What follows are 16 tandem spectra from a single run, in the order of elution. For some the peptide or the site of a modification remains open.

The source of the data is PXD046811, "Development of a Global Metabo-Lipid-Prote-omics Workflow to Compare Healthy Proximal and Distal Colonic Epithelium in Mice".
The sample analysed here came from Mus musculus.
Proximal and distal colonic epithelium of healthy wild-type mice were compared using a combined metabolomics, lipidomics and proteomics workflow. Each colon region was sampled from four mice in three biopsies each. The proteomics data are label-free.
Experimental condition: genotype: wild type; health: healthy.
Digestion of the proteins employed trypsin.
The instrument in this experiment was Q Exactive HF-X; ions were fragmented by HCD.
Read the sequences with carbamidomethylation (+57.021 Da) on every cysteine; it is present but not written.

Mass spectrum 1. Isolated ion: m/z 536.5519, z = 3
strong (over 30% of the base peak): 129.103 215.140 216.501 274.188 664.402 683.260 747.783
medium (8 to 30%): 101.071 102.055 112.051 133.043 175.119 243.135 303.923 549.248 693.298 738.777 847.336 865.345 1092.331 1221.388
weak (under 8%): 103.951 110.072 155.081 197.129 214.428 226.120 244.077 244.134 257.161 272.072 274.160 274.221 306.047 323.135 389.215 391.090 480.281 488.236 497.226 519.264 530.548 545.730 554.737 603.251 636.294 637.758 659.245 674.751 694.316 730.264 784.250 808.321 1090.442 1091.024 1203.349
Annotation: 274.188 = y2; 747.783 = y13 2+; 683.260 = y12 2+; 215.140 = a2; 738.777 = y13-H2O 2+; 243.135 = b2; 865.345 = y8; 847.336 = y8-H2O; 175.119 = y1; 693.298 = y6; 549.248 = y4; 102.055 = imm E; 133.043 = imm C(cam); 530.548 = precursor-H2O 3+; 603.251 = y11 2+; 674.751 = y12-NH3 2+; 389.215 = y3; 226.120 = int D[Dehydrated]K; 497.226 = y9 2+; 545.730 = y10 2+; 257.161 = y2-NH3; 808.321 = y7; 1090.442 = y10
Likeliest peptide: IECDD[Dehydrated]KGDGSCDVR
Certainty: 50%
Close rivals: IECD[Dehydrated]DKGDGSCDVR (40%)
Too few site-determining ions to place the modification firmly.
Neutral mass: 1606.634 Da

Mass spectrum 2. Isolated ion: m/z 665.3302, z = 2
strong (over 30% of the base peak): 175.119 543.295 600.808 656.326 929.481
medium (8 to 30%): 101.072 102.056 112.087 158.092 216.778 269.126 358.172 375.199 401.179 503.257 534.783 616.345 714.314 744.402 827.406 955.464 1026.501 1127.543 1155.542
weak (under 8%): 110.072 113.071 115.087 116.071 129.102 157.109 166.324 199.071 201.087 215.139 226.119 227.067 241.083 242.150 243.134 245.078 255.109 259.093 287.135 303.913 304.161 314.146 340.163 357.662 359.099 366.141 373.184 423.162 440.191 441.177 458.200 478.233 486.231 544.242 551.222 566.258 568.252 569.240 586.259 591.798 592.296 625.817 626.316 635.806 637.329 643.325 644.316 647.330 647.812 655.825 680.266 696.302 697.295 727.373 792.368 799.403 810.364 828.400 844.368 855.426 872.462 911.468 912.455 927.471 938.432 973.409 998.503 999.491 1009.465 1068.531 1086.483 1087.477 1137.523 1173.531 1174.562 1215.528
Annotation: 543.295 = y9 2+; 656.326 = precursor-H2O 2+; 600.808 = y10 2+; 175.119 = y1; 929.481 = y8; 1155.542 = b10; 616.345 = y5; 375.199 = y3; 503.257 = y4; 401.179 = b3; 744.402 = y6; 827.406 = b7; 955.464 = b8; 358.172 = y3-NH3; 714.314 = b6; 101.072 = imm Q; 534.783 = y9-NH3 2+; 1127.543 = a10; 158.092 = y1-NH3; 112.087 = imm R-NH3; 1026.501 = b9; 102.056 = a1; 304.161 = y2; 287.135 = y2-NH3; 799.403 = a7; 586.259 = b5; 912.455 = y8-NH3; 592.296 = y10-NH3 2+; 486.231 = y4-NH3; 872.462 = y7; 227.067 = b2-H2O; 478.233 = b8 2+; 998.503 = a9; 458.200 = b4; 727.373 = y6-NH3; 242.150 = int QL; 938.432 = b8-NH3; 697.295 = b6-NH3; 373.184 = a3; 1137.523 = b10-H2O; 157.109 = y1-H2O; 201.087 = int AE; 855.426 = y7-NH3; 696.302 = b6-H2O; 357.662 = b6 2+; 568.252 = b5-H2O; 440.191 = b4-H2O; 569.240 = b5-NH3; 927.471 = a8; 911.468 = y8-H2O; 245.078 = b2; 314.146 = int GQQ; 591.798 = y10-H2O 2+; 1009.465 = b9-NH3; 441.177 = b4-NH3
Likeliest peptide: EDRGQQLQAER
Certainty: 99%
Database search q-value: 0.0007 | Neutral mass: 1328.646 Da | Cleavage: one end was not made by the enzyme

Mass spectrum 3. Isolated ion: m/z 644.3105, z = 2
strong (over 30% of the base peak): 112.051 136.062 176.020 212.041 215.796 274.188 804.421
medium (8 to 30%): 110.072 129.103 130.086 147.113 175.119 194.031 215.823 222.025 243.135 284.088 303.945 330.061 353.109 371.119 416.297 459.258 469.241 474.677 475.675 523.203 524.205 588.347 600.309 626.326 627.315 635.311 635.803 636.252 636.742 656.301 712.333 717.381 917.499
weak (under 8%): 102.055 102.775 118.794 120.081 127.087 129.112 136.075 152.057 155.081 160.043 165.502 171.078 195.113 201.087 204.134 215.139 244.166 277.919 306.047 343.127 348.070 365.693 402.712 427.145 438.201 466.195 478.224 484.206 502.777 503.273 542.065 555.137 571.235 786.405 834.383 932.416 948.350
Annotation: 804.421 = y7; 129.103 = y1-H2O; 371.119 = b4; 588.347 = y5; 717.381 = y6; 147.113 = y1; 635.311 = precursor-H2O 2+; 284.088 = b3; 635.803 = precursor-NH3 2+; 353.109 = b4-H2O; 917.499 = y8; 130.086 = y1-NH3; 459.258 = y8 2+; 416.297 = y3; 466.195 = b5-H2O; 102.055 = imm E; 503.273 = y9 2+ iso1; 502.777 = y9 2+; 786.405 = y7-H2O; 484.206 = b5; 129.112 = imm R; 402.712 = y7 2+; 343.127 = a4; 571.235 = b6
Likeliest peptide: N[Ammonia-loss]GESLSEGDRLK
Certainty: 70%
Neutral mass: 1286.606 Da

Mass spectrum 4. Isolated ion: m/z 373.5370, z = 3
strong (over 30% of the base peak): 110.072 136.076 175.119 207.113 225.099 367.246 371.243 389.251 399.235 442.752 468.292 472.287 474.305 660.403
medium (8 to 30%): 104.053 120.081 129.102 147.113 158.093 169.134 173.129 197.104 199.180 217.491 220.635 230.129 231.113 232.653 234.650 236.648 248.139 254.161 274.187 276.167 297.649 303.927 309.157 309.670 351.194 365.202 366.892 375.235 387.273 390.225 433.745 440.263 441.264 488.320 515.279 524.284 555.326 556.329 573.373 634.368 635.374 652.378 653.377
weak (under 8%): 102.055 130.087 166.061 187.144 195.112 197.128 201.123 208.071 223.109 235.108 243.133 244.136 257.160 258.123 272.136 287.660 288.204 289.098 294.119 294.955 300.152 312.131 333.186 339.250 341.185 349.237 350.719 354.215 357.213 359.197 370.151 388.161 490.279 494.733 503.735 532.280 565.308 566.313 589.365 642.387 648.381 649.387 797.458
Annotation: 136.076 = imm Y; 660.403 = y6; 207.113 = a2; 175.119 = y1; 399.235 = y7 2+; 474.305 = y4; 110.072 = imm H; 442.752 = y8 2+; 274.187 = y2; 524.284 = y9 2+; 433.745 = y8-H2O 2+; 573.373 = y5; 515.279 = y9-H2O 2+; 387.273 = y3; 158.093 = y1-NH3; 294.119 = int SHS-H2O; 312.131 = int SHS; 235.108 = b2; 797.458 = y7; 257.160 = y2-NH3; 370.151 = int YSH-H2O; 388.161 = int YSH
Likeliest peptide: AYSHSVSLVR
Certainty: 99%
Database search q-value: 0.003 | Neutral mass: 1117.589 Da | Cleavage: one end was not made by the enzyme

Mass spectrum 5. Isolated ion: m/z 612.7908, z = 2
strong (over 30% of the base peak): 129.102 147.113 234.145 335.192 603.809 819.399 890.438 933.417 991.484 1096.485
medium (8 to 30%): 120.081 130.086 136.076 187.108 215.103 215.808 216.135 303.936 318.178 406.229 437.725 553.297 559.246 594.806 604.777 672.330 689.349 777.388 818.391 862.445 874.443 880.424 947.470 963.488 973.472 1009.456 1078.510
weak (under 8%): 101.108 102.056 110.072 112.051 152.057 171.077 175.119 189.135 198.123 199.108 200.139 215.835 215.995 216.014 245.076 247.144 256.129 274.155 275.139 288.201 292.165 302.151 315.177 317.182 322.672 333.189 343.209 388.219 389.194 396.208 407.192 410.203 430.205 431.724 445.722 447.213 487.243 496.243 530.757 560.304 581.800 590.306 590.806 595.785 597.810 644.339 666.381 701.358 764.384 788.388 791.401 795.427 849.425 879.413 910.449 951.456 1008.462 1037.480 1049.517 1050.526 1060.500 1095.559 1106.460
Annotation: 1096.485 = y8; 933.417 = y7; 318.178 = y2; 136.076 = imm Y; 818.391 = y6; 689.349 = y5; 560.304 = y4; 292.165 = b2; 101.108 = a1; 407.192 = b3; 275.139 = b2-NH3; 102.056 = imm E; 175.119 = y1; 274.155 = b2-H2O
Likeliest peptide: KYDEELEE[Methyl]R
Certainty: 50%
Close rivals: KYDEELEER[Methyl] (40%)
Too few site-determining ions to place the modification firmly.
Neutral mass: 1223.567 Da

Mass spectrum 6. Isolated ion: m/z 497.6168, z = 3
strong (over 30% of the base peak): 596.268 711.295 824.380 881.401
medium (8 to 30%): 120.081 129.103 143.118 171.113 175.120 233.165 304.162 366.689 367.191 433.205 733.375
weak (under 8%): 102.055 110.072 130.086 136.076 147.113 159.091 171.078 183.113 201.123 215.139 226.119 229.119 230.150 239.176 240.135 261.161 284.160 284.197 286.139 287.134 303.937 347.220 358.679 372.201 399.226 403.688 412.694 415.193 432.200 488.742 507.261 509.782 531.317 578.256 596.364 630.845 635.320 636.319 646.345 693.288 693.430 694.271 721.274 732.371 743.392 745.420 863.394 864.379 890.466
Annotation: 129.103 = y1-H2O; 120.081 = imm F; 743.392 = y7; 147.113 = y1; 372.201 = y7 2+; 130.086 = y1-NH3; 890.466 = y8; 531.317 = y5; 230.150 = b2; 630.845 = y11 2+; 509.782 = y9 2+; 646.345 = y6; 102.055 = imm E; 745.420 = precursor 2+
Likeliest peptide: TKLEKFPDLAAEK selected as M+1
Certainty: 90%
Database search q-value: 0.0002 | Neutral mass: 1489.829 Da (M+1 peak)

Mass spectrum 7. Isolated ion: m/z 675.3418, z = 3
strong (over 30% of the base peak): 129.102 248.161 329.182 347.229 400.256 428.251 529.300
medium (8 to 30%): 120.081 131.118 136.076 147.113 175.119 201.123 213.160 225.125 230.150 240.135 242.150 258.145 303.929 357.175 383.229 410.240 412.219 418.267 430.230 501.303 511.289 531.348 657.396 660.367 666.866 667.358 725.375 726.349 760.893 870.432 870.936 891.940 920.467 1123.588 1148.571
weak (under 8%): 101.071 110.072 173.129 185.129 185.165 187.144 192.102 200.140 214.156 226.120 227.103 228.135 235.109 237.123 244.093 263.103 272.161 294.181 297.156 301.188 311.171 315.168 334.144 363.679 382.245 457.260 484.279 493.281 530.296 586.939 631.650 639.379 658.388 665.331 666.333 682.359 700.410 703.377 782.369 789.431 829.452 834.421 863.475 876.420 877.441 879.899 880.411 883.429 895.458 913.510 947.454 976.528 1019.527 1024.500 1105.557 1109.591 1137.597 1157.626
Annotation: 329.182 = a3; 242.150 = b2; 120.081 = imm F; 891.940 = y15 2+; 760.893 = y13 2+; 725.375 = y12 2+; 1148.571 = y9; 660.367 = y5; 920.467 = y7; 175.119 = y1; 225.125 = b2-NH3; 357.175 = b3; 834.421 = y14 2+; 789.431 = y6; 1019.527 = y8; 883.429 = y15-NH3 2+; 214.156 = a2; 101.071 = imm Q; 947.454 = y16-NH3 2+
Likeliest peptide: LQDFASTIEVMEEGK[Carbamyl]KR
Certainty: 45%
Close rivals: LQDFASTIEVMEEGKK[Carbamyl]R (30%)
Too few site-determining ions to place the modification firmly.
Neutral mass: 2023.004 Da

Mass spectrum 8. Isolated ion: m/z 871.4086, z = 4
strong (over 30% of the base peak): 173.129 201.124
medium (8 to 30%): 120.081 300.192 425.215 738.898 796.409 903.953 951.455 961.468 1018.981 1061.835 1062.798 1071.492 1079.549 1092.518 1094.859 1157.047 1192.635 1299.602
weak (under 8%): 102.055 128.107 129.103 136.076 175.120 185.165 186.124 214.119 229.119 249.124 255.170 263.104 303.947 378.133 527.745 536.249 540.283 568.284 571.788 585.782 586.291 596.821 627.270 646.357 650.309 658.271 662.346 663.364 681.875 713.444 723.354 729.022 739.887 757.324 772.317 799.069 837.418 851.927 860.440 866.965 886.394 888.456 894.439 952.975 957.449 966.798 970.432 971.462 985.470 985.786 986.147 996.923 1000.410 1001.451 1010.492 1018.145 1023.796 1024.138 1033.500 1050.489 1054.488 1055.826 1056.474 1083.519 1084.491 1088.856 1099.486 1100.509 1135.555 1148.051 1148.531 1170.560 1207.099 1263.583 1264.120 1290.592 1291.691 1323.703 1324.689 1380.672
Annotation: 173.129 = a2; 201.124 = b2; 951.455 = y9; 1092.518 = y20 2+; 1018.981 = y19 2+; 961.468 = y18 2+; 120.081 = imm F; 903.953 = y17 2+; 425.215 = y3; 1079.549 = y10; 300.192 = b3; 738.898 = y14 2+; 796.409 = y15 2+; 1157.047 = y21 2+; 1192.635 = y11; 1071.492 = b10; 1299.602 = b12; 1024.138 = y28 3+ iso1; 860.440 = y16 2+; 1170.560 = b11; 214.119 = int VN; 894.439 = y8; 175.120 = y1; 536.249 = b10 2+; 646.357 = y12 2+; 837.418 = y7; 596.821 = y11 2+; 540.283 = y10 2+; 1083.519 = y20-H2O 2+; 1148.531 = y21-NH3 2+; 681.875 = y13 2+; 102.055 = imm E; 585.782 = b11 2+; 851.927 = y16-NH3 2+; 1023.796 = y28 3+; 627.270 = y5; 136.076 = imm Y; 186.124 = int KG; 586.291 = b6; 1148.051 = y21-H2O 2+; 378.133 = int FDD; 985.470 = y27 3+; 650.309 = b12 2+; 263.104 = int FD; 1291.691 = y12; 229.119 = int VE; 568.284 = b6-H2O; 1263.583 = y23 2+; 957.449 = b9; 723.354 = b7
Likeliest peptide: SIVNN[Deamidated]GHSFNVEFDDSQDNAVLKGGPLSDSYR
Certainty: 80%
Close rivals: SIVN[Deamidated]NGHSFNVEFDDSQDNAVLKGGPLSDSYR (15%)
Too few site-determining ions to place the modification firmly.
Neutral mass: 3481.605 Da

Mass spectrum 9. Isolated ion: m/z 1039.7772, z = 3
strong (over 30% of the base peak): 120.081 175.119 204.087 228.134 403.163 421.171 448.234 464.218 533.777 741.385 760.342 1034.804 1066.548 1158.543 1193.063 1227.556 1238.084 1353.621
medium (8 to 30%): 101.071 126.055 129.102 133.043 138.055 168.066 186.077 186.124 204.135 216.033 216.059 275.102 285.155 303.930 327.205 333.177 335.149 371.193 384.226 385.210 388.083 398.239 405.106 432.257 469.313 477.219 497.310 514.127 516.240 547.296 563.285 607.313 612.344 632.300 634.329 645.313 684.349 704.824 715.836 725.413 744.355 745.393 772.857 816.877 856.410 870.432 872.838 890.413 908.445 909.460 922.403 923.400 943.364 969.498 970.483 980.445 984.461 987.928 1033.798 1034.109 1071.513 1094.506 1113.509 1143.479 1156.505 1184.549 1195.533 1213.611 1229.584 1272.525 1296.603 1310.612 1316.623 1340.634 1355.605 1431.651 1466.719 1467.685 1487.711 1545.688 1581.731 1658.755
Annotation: -
Likeliest peptide: not identified
Neutral mass: 3116.310 Da

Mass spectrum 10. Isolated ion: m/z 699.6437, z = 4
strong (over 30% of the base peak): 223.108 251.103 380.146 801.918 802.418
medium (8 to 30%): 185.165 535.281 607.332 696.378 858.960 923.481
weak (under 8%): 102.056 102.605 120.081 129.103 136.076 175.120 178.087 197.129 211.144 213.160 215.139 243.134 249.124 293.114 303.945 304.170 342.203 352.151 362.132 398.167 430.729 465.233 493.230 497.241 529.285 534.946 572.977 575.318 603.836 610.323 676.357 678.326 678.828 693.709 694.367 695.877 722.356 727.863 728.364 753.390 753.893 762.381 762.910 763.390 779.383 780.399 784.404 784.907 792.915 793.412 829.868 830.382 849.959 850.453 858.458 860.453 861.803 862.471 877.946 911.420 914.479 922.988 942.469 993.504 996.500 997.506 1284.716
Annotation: 185.165 = a2; 860.453 = y10; 213.160 = b2; 129.103 = y1-H2O; 763.390 = y9; 430.729 = y10 2+; 861.803 = y25 3+; 102.056 = imm E; 676.357 = y8; 1284.716 = y14; 342.203 = b3; 529.285 = y12-NH3 2+; 575.318 = y7
Likeliest peptide: VIQ[Deamidated]LNREELSSLKPILTPSTGAGVGSK
Certainty: 55%
Close rivals: VIQLN[Deamidated]REELSSLKPILTPSTGAGVGSK (30%)
Too few site-determining ions to place the modification firmly.
Neutral mass: 2794.546 Da

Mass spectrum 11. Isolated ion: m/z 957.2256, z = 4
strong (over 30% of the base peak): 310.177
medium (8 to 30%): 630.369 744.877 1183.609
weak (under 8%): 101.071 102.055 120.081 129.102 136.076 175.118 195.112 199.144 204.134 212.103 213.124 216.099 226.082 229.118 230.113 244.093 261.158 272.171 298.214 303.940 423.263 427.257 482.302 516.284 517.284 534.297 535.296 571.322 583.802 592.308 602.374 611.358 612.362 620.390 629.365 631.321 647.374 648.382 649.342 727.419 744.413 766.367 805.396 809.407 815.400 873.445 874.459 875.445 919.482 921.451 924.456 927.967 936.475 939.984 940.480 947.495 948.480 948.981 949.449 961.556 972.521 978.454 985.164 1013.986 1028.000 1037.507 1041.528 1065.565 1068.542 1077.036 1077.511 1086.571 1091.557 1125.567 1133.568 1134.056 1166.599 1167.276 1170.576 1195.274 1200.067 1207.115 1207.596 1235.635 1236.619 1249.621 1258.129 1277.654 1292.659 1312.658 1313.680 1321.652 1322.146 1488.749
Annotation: 1183.609 = y10; 592.308 = y10 2+; 120.081 = imm F; 1488.749 = y26 2+; 1133.568 = b21 2+; 1322.146 = b24 2+; 873.445 = y7; 1166.599 = y10-NH3; 517.284 = y4; 216.099 = b3; 1077.036 = b20 2+; 744.413 = y6; 129.102 = y1-H2O; 1068.542 = y9-H2O; 1207.115 = b22 2+; 1312.658 = y11; 195.112 = y3 2+; 972.521 = y8; 101.071 = a2; 261.158 = y2; 631.321 = y5; 583.802 = y10-NH3 2+; 136.076 = imm Y; 1086.571 = y9; 102.055 = imm E; 921.451 = b9; 985.164 = b27 3+; 1170.576 = y30 3+
Likeliest peptide: AGSTALYWACHGGHKDIVEVLFTQ[Deamidated]PNVELNQQNK
Certainty: 45%
Close rivals: AGSTALYWACHGGHKDIVEVLFTQPNVELNQQNK selected as M+1 (5%)
The extra dalton could be deamidation or an isotope peak.
Neutral mass: 3824.873 Da

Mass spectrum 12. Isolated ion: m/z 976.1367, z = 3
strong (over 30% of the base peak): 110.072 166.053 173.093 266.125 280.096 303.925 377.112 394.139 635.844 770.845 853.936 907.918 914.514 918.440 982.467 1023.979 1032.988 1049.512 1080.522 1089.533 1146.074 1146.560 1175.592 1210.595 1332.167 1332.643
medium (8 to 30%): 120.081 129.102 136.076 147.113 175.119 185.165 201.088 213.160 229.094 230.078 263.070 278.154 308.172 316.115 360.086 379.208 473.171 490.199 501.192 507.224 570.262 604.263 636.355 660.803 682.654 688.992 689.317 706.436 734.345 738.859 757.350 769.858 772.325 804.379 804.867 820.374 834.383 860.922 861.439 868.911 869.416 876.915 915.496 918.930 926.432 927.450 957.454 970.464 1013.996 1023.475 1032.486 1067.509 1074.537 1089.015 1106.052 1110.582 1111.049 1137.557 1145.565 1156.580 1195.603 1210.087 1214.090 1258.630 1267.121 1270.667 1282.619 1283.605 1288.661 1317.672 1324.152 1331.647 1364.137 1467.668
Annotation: 1210.595 = b21 2+; 280.096 = y2; 1089.533 = b19 2+; 110.072 = imm H; 1146.074 = b20 2+; 1080.522 = b10; 394.139 = y3; 1023.979 = y17 2+; 1032.988 = b18 2+; 918.440 = b16 2+; 166.053 = y1; 982.467 = b17 2+; 377.112 = y3-NH3; 1074.537 = y9-NH3; 636.355 = b6; 1267.121 = b22 2+; 507.224 = y4; 263.070 = y2-NH3; 860.922 = b15 2+; 490.199 = y4-NH3; 308.172 = b3; 970.464 = precursor-NH3 3+; 379.208 = b4; 1324.152 = b23 2+; 804.379 = b14 2+; 738.859 = b13 2+; 1258.630 = b22-NH3 2+; 1137.557 = b20-NH3 2+
Likeliest peptide: VAHAKEEN[Deamidated]LSMHQMLDQTLLELNNM[Oxidation]
Certainty: 85%
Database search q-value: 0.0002 | Neutral mass: 2925.388 Da

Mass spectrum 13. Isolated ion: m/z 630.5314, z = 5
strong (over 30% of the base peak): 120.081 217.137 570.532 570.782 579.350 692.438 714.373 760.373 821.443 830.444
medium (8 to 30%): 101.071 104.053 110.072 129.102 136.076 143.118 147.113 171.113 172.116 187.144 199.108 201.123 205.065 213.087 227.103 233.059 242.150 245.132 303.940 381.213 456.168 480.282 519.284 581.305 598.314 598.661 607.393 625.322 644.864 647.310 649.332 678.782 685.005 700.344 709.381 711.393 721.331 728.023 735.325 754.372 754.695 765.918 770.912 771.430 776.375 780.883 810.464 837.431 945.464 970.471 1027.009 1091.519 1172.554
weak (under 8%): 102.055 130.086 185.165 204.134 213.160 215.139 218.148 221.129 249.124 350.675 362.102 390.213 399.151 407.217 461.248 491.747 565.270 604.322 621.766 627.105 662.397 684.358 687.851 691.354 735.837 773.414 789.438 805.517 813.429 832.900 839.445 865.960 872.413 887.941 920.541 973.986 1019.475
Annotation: 120.081 = imm F; 579.350 = y5; 692.438 = y6; 480.282 = y4; 129.102 = y1-H2O; 837.431 = b14 2+; 381.213 = y3; 147.113 = y1; 136.076 = imm Y; 110.072 = imm H; 700.344 = b6; 649.332 = b17 3+; 201.123 = y2-NH3; 780.883 = b13 2+; 625.322 = int PDADIL; 1172.554 = b21 2+; 813.429 = b7; 350.675 = b6 2+; 218.148 = y2; 887.941 = b15 2+; 130.086 = y1-NH3; 390.213 = int NKF; 399.151 = int PDAD; 407.217 = b7 2+; 920.541 = y8; 805.517 = y7; 687.851 = b12 2+
Likeliest peptide: KGDHYVLN[Deamidated]GNKFWITNGPDADILVVYAK
Certainty: 70%
Close rivals: KGDHYVLNGN[Deamidated]KFWITNGPDADILVVYAK (20%)
Too few site-determining ions to place the modification firmly.
Neutral mass: 3147.621 Da

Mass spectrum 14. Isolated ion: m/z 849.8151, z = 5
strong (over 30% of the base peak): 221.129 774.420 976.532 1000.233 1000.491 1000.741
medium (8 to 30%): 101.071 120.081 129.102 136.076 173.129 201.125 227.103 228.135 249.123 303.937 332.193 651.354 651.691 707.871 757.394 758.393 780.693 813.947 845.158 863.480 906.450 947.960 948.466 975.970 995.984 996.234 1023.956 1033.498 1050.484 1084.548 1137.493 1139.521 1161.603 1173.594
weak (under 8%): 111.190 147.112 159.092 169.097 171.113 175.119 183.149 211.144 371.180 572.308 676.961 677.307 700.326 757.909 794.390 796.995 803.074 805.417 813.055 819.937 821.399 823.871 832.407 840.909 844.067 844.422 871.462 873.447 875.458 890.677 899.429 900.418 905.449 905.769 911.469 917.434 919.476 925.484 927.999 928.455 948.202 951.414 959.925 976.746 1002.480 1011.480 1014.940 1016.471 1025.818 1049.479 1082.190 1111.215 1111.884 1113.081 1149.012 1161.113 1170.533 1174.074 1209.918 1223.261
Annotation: 136.076 = imm Y; 120.081 = imm F; 1050.484 = y17 2+; 101.071 = imm Q; 228.135 = b3; 1033.498 = y7; 159.092 = imm W; 175.119 = y1; 171.113 = b2; 1016.471 = y7-NH3
Likeliest peptide: VAGAWVMSDLISQASAESLDIATSLTNNDSYTFFCRFR selected as M+1
Certainty: 60%
Neutral mass: 4244.039 Da (M+1 peak)

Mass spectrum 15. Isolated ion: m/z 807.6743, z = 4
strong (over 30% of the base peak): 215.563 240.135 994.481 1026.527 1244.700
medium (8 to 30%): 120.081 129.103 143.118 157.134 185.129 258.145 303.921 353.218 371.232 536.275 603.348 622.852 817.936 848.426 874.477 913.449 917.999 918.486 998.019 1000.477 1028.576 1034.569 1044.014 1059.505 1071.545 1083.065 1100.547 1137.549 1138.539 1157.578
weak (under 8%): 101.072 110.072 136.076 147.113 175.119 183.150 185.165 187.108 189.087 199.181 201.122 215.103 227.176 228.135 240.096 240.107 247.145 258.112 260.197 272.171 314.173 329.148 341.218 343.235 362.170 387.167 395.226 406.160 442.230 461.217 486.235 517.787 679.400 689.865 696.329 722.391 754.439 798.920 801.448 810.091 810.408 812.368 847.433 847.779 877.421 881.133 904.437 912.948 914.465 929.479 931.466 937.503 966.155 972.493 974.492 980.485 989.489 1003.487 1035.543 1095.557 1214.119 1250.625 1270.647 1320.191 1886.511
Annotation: -
Likeliest peptide: unknown
Neutral mass: 3226.668 Da

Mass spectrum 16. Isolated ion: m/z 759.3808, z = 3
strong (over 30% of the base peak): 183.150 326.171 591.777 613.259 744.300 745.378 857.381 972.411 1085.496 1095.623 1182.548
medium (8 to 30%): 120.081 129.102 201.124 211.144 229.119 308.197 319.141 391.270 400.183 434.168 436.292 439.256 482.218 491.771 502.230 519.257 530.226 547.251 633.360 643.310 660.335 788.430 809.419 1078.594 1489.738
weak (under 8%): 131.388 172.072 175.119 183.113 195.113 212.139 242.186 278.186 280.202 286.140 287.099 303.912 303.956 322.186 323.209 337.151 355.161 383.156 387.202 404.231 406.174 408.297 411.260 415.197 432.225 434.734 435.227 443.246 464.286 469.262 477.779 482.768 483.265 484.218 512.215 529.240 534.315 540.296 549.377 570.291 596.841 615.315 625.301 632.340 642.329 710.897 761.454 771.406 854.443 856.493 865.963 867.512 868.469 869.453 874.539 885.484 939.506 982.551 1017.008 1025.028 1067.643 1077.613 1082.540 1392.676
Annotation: -
Likeliest peptide: unidentified
Neutral mass: 2275.121 Da